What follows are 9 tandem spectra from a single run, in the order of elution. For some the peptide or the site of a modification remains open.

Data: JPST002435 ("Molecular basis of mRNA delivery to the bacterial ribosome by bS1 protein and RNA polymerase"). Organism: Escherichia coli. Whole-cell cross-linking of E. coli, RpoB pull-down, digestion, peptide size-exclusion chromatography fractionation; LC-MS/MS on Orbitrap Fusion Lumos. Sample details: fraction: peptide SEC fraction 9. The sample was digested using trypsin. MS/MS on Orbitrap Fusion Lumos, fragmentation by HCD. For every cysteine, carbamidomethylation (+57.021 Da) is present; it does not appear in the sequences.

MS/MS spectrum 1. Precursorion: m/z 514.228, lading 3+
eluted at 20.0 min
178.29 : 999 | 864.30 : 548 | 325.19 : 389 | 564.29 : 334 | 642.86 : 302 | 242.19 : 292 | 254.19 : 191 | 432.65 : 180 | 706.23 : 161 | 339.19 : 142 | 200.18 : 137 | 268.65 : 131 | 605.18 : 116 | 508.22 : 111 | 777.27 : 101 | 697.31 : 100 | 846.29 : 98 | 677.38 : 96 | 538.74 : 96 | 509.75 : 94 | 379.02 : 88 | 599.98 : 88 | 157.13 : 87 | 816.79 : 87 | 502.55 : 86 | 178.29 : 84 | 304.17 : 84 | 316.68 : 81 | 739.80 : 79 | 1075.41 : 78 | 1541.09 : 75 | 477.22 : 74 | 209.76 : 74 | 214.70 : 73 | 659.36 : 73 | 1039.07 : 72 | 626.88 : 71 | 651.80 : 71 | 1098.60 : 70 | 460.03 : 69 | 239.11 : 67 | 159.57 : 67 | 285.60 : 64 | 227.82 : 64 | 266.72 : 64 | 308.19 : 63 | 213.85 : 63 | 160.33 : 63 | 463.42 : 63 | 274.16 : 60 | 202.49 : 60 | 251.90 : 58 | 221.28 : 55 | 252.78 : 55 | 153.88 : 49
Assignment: LNHQAISATHCCE
Reliability: firm
Fragment assignments:
864.30  y7+
564.29  b5+
432.65  y7++
706.23  y5+
339.19  b6++
605.18  y4+
508.22  precursor-H2O+++
777.27  y6+
697.31  b12++
846.29  y7-H2O+
677.38  b6+
659.36  b6-H2O+

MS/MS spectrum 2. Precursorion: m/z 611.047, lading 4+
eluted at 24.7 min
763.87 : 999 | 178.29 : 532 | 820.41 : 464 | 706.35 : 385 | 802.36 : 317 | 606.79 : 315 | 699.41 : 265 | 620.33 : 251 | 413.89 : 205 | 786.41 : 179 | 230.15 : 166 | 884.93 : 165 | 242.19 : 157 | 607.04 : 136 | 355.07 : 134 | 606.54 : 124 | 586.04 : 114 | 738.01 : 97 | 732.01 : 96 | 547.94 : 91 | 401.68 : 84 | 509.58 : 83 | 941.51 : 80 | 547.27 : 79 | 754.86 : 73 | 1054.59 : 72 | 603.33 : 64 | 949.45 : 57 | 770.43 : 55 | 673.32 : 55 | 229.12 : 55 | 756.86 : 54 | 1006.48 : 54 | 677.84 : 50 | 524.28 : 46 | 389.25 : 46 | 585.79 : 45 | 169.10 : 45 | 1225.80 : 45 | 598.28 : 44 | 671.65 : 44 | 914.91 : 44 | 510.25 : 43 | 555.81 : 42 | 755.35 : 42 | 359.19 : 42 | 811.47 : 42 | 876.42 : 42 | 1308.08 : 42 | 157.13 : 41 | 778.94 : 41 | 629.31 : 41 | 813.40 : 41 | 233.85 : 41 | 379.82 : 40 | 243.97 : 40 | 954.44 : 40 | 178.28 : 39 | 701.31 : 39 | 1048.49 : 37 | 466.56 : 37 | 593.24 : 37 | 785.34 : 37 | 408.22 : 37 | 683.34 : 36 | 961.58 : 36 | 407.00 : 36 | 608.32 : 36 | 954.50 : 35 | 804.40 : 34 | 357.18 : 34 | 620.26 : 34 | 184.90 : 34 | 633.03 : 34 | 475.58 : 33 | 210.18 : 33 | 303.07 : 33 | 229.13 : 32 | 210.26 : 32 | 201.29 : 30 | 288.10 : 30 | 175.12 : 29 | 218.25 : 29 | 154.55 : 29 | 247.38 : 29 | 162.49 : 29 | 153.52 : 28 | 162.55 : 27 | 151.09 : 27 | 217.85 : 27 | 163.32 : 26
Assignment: TKEANEEIDGDERPE[+14.0157]TSHLTR
Reliability: fair
Fragment assignments:
763.87  y13++
820.41  y14++
706.35  y12++
802.36  b7+
606.79  precursor-NH3++++
620.33  y10++
413.89  y10+++
230.15  b2+
884.93  y15++
607.04  precursor-NH3++++ isotope
606.54  precursor-H2O++++
586.04  y20++++ isotope
738.01  y19+++
401.68  b7++
509.58  y13+++
547.27  y14+++
754.86  y13-H2O++
949.45  y16++
673.32  b6+
229.12  int(ID)
1006.48  y17++
677.84  y11++
389.25  y3+
585.79  y20++++
914.91  b16++
555.81  y9++
755.35  y13-NH3++
359.19  b3+
876.42  y15-NH3++
785.34  b7-NH3+
954.50  y8+
175.12  y1+

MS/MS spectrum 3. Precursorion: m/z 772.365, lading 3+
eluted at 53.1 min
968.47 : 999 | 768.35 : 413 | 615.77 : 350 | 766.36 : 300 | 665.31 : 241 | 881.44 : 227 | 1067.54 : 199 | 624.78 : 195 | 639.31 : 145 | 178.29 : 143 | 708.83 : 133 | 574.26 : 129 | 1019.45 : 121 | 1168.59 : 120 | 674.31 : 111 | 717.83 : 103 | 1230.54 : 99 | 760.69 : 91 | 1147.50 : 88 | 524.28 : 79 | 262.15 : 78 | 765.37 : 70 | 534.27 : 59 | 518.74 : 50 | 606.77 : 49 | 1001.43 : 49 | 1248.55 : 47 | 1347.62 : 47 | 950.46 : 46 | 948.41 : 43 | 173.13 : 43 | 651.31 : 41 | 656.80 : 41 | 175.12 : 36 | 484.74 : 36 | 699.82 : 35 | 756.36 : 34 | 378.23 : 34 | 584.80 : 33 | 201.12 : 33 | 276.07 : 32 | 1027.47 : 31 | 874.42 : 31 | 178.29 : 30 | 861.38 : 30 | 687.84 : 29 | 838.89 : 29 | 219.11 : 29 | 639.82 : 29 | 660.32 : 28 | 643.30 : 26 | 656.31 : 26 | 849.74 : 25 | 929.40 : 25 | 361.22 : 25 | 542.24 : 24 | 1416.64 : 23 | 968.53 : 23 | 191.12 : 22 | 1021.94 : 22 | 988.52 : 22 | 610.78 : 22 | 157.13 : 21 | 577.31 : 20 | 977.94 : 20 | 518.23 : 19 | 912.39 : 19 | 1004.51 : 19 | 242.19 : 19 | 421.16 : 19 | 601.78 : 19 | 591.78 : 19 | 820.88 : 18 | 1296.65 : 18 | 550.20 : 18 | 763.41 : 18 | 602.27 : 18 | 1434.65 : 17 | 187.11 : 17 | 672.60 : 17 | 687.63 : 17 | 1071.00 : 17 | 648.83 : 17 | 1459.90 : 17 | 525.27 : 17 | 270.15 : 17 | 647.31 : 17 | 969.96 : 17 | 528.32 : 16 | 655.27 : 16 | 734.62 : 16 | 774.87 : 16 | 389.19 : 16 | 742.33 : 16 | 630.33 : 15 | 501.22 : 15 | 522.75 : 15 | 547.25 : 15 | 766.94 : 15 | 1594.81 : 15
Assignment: no peptide assigned

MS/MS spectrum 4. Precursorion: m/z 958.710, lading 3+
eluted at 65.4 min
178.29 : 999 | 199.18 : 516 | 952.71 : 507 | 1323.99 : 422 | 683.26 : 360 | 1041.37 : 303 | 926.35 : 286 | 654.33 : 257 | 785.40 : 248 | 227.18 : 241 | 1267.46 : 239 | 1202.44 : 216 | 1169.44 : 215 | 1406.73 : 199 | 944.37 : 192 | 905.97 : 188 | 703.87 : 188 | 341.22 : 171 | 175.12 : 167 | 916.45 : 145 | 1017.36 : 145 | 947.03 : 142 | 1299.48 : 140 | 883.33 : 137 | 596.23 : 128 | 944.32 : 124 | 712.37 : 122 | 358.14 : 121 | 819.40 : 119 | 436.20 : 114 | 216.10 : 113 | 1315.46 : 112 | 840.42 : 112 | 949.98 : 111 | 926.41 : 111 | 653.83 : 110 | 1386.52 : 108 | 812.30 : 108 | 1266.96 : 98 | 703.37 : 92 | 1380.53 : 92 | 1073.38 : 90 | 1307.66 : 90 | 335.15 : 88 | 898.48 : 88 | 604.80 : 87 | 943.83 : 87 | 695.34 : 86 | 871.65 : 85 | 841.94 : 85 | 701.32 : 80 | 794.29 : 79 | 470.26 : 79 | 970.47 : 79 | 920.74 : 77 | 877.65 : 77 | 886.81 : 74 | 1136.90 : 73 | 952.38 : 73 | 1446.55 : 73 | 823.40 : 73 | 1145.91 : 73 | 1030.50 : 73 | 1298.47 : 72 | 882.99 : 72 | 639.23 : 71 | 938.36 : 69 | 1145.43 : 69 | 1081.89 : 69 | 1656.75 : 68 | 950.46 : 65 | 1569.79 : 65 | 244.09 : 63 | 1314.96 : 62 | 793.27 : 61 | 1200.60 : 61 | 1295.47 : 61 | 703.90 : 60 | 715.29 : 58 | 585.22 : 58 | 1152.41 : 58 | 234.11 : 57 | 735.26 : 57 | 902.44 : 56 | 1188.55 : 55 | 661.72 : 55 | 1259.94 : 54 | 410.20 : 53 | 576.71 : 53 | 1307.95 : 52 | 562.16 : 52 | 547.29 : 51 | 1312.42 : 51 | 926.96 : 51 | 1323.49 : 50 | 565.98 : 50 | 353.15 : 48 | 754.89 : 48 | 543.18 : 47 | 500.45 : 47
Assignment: IINENQQFDGMDFEQDNESCTCR with an aluminium ion in place of three protons (+23.958 Da); the site is not settled
Reliability: good
Fragment assignments:
199.18  a2+
952.71  precursor-H2O+++
683.26  y5+
1041.37  y8+
926.35  y7+
227.18  b2+
1267.46  y20++
1169.44  y9+
341.22  b3+
175.12  y1+
596.23  y4+
944.32  y15++
712.37  b6+
358.14  int(NEN)
436.20  y3+
1315.46  y21-H2O++
840.42  b7+
812.30  y6+
335.15  y2+
695.34  b6-NH3+
794.29  y6-H2O+
470.26  b4+
970.47  b8-NH3+
1136.90  y18-H2O++
823.40  b7-NH3+
1145.91  y18++
585.22  y9++
1152.41  y9-NH3+
735.26  y11++
661.72  y10++

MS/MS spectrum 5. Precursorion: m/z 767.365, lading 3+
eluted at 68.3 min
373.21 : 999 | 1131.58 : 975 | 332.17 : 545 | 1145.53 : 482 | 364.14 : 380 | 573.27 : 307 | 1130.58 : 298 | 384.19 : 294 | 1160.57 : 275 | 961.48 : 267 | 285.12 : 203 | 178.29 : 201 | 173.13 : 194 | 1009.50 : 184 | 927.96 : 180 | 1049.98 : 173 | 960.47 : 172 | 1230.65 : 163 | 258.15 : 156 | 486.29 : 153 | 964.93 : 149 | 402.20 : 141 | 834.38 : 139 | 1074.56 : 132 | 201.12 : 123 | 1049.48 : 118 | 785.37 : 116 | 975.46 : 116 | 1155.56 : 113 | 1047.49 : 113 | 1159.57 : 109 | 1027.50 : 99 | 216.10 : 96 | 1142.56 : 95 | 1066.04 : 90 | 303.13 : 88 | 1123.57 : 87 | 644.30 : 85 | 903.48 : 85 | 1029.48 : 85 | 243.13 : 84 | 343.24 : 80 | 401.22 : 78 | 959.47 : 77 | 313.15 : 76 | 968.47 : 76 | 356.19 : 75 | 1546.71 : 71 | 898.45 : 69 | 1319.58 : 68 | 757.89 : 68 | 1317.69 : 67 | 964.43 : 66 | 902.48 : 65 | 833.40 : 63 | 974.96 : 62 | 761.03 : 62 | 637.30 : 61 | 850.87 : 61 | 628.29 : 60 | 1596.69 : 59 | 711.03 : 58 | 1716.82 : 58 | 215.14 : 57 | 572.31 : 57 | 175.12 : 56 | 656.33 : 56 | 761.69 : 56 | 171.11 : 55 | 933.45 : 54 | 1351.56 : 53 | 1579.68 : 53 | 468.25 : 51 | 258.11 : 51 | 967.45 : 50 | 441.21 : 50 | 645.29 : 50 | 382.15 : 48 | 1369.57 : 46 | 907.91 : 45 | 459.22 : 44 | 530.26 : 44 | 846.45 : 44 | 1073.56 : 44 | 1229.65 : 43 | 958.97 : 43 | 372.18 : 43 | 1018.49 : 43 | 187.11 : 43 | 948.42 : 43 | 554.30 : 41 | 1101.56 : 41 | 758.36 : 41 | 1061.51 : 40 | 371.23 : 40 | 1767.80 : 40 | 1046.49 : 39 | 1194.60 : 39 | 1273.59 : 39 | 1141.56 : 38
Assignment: LEEVNAELEQPDVW[+3.9949]NEPER
Reliability: good
Fragment assignments:
1145.53  y9+
573.27  y9++
384.19  y3-NH3+
1009.50  b9-H2O+
834.38  y6+
785.37  b7+
1155.56  b10+
1027.50  b9+
644.30  y5+
1029.48  y17++
243.13  b2+
401.22  y3+
898.45  b8+
637.30  y10++
628.29  y10-H2O++
215.14  a2+
175.12  y1+
656.33  b6+
761.69  precursor-NH3+++
933.45  y7+
468.25  int(LEQP)
530.26  y4+
372.18  b3+
758.36  y12++
1273.59  y10+

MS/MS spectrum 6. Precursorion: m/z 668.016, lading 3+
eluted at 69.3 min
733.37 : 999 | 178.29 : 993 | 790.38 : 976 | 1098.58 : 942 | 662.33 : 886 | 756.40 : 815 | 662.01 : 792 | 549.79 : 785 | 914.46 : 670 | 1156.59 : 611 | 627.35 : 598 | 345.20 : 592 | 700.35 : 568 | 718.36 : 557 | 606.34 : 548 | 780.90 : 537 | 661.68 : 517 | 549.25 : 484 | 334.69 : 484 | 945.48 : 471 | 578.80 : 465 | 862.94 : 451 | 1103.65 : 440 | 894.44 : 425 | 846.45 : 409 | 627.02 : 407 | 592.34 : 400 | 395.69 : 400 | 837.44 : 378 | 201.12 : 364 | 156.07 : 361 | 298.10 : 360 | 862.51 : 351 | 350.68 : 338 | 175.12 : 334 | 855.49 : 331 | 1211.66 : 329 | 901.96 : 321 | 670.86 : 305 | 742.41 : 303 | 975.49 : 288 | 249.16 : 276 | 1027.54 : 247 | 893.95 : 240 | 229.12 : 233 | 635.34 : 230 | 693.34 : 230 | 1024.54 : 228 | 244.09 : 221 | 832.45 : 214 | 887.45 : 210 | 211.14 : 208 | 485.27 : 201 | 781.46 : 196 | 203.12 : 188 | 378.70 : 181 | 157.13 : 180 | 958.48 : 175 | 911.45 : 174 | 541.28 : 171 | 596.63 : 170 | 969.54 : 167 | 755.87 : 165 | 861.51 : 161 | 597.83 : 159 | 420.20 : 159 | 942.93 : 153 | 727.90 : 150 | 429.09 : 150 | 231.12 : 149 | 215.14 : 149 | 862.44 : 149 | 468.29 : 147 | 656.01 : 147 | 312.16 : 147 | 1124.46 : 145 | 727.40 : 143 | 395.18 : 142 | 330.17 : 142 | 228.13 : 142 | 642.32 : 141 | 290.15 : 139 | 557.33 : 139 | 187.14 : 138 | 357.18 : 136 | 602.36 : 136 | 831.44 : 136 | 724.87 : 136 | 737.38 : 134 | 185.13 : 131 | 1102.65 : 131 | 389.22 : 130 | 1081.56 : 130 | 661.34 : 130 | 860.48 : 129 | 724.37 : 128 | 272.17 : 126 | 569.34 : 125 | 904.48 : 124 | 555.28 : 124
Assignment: KALTE[+14.0157]ANGDIELAIENMR
Reliability: fair
Alternative assignments: K[+14.0157]ALTEANGDIELAIENMR (speculative)
Fragment assignments for the leading candidate:
733.37  y6+
662.33  y5+
662.01  precursor-H2O+++
914.46  b9+
1156.59  b11+
549.25  y4+
578.80  b11++
846.45  y7+
175.12  y1+
670.86  b13++
742.41  b7+
975.49  y8+
1027.54  b10+
635.34  b12++
420.20  y3+
727.90  b14++ isotope
727.40  b14++
557.33  b5+
357.18  int(IEN)

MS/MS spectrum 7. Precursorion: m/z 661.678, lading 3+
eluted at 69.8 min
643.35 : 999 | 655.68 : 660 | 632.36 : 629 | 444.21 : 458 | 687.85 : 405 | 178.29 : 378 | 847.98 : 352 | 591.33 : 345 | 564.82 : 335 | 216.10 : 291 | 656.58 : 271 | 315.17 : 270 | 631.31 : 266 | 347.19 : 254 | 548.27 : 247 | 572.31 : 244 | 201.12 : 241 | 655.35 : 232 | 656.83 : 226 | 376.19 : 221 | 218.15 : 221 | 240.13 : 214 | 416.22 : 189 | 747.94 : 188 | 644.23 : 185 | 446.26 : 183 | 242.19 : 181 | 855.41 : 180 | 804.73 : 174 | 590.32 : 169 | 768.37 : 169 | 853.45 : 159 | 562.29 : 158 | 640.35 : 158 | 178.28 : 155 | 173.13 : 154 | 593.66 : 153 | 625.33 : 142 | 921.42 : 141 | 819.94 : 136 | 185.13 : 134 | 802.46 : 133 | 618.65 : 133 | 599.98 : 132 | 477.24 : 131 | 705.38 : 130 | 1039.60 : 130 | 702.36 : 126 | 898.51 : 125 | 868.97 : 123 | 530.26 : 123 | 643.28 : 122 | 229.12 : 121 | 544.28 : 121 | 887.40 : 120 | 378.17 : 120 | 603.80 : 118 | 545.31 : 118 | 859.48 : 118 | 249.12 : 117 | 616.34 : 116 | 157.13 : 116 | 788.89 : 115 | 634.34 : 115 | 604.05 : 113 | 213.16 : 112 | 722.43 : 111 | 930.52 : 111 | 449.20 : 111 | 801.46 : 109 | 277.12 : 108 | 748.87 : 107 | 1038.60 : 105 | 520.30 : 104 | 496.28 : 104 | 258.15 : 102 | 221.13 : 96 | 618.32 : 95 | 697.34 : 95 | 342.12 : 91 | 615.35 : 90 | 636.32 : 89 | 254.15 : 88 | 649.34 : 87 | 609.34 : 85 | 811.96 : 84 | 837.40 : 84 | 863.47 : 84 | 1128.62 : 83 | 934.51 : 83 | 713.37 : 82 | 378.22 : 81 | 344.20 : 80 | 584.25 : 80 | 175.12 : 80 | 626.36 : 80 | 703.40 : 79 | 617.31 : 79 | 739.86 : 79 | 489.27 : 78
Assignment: M[+15.9949]GHIELASPTAHIW[+15.9949]FLK
Reliability: fair
Alternative assignments: MGH[+15.9949]IELASPTAHIW[+15.9949]FLK (speculative)
Fragment assignments for the leading candidate:
655.68  precursor-H2O+++
687.85  b13++
591.33  y4-H2O+
564.82  y9++
631.31  b12++
242.19  y2-H2O+
855.41  b8+
768.37  b7+
640.35  precursor-CH4SO+++
593.66  y15+++
859.48  y6+
788.89  b14++
722.43  y5+
930.52  y7+
697.34  b6+
342.12  b3+
609.34  y4+
837.40  b8-H2O+
1128.62  y9+
584.25  b5+

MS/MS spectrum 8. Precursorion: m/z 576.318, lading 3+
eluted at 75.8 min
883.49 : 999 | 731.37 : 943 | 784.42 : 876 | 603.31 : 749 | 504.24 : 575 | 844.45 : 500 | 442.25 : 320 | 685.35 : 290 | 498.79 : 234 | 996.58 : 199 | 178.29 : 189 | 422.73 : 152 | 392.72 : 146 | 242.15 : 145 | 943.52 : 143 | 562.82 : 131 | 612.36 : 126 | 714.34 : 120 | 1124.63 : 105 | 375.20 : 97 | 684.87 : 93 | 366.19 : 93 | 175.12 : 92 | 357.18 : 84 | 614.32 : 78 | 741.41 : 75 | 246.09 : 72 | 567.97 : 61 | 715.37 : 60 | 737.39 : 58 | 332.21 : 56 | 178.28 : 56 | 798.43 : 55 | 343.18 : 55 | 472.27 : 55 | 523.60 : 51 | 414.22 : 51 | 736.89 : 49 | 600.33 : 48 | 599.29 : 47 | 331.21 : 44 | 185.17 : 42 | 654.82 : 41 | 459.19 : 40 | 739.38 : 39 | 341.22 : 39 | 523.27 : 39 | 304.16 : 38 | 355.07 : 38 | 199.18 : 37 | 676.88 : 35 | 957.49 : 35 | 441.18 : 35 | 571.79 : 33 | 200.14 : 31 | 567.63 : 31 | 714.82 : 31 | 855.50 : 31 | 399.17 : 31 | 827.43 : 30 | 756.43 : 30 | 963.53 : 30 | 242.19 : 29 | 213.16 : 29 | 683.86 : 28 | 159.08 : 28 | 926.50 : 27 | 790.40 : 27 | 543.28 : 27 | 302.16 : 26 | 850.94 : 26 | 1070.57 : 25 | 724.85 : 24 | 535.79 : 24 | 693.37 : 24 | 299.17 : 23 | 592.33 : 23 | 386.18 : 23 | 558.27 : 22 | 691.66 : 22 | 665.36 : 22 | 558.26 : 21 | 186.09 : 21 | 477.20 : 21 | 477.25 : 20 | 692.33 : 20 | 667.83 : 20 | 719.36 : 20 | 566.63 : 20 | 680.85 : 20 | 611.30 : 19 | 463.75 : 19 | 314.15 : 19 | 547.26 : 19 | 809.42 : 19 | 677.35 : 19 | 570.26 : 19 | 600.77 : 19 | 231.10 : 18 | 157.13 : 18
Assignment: not identified

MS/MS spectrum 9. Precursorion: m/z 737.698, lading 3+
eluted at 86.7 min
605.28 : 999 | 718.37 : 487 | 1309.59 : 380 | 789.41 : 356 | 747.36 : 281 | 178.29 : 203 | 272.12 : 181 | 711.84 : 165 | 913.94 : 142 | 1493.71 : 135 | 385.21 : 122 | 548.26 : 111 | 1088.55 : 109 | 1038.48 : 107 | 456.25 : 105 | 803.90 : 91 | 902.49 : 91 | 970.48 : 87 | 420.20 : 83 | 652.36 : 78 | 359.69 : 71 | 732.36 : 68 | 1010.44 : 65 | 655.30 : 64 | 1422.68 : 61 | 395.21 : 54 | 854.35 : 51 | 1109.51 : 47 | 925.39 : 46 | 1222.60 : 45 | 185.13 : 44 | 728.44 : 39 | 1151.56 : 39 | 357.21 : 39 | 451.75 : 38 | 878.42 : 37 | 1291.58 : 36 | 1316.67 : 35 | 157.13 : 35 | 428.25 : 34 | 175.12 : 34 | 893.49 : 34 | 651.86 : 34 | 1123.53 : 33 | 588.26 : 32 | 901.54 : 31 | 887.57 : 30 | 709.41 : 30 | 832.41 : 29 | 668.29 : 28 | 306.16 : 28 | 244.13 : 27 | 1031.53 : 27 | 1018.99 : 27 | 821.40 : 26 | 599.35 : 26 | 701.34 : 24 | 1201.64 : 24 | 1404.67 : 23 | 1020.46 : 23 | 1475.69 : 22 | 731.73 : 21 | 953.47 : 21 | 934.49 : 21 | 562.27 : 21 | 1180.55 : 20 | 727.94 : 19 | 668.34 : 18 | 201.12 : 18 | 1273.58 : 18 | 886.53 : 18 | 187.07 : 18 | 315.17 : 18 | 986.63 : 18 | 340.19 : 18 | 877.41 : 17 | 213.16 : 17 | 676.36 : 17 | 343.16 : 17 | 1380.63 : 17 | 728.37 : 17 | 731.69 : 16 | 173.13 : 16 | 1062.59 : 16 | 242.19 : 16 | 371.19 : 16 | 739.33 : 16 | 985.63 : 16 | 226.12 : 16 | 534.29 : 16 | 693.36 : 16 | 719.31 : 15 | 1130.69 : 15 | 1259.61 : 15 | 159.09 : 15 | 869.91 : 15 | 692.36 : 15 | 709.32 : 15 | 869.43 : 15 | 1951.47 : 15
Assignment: GDVLADGPST[-18.0106]DLGELALGQNMR
Reliability: speculative
Alternative assignments: GDVLAD[-18.0106]GPSTDLGELALGQNMR (speculative); GDVLADGPS[-18.0106]TDLGELALGQNMR (speculative)
Fragment assignments for the leading candidate:
605.28  y5+
718.37  y6+
1309.59  b14+
789.41  y7+
272.12  b3+
913.94  y18++
1493.71  b16+
385.21  b4+
548.26  y4+
1088.55  y10+
456.25  b5+
902.49  y8+
970.48  y19++
420.20  y3+
359.69  y6++
1010.44  b11+
1422.68  b15+
395.21  y7++
185.13  int(LA)
357.21  a4+
451.75  y8++
878.42  y17++
1291.58  b14-H2O+
1316.67  y12+
157.13  int(LA-CO)
428.25  a5+
175.12  y1+
1123.53  b12+
588.26  y5-NH3+
306.16  y2+
244.13  a3+
1031.53  y9+
701.34  y6-NH3+
1201.64  y11+
1404.67  b15-H2O+
1475.69  b16-H2O+
1180.55  b13+
187.07  int(AD)
877.41  b10-H2O+
213.16  int(VL)
731.69  precursor-H2O+++
371.19  int(GELA)
869.91  y17-NH3++